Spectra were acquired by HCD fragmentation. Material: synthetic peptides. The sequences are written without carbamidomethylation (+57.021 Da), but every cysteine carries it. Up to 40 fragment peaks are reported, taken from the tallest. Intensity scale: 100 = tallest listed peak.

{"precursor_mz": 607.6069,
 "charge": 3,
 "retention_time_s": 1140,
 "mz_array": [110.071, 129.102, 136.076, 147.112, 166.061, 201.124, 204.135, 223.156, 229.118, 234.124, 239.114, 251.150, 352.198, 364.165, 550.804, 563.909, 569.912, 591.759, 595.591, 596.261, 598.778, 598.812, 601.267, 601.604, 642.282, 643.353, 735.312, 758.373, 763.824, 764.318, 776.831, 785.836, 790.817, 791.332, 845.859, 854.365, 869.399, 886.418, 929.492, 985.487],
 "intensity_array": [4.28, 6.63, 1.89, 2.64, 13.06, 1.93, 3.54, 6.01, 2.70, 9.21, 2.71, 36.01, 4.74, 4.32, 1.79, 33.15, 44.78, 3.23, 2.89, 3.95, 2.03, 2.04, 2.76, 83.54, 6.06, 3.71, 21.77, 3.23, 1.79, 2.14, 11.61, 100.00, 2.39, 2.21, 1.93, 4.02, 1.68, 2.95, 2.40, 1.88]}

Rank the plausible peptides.
IHTGETPFRCEECGK, 0.99

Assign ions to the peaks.
imm(H): 110.071
y1-18: 129.102
y1: 147.112
y2: 204.135
a2: 223.156
internal-HT: 239.114
b2: 251.150
b3: 352.198
y3: 364.165
y14(3+): 569.912
y9(2+): 591.759
prec-18(3+): 601.604
y10(2+): 642.282
y12(2+): 735.312
y13-18(2+): 776.831
y13(2+): 785.836
y14-17(2+): 845.859
y14(2+): 854.365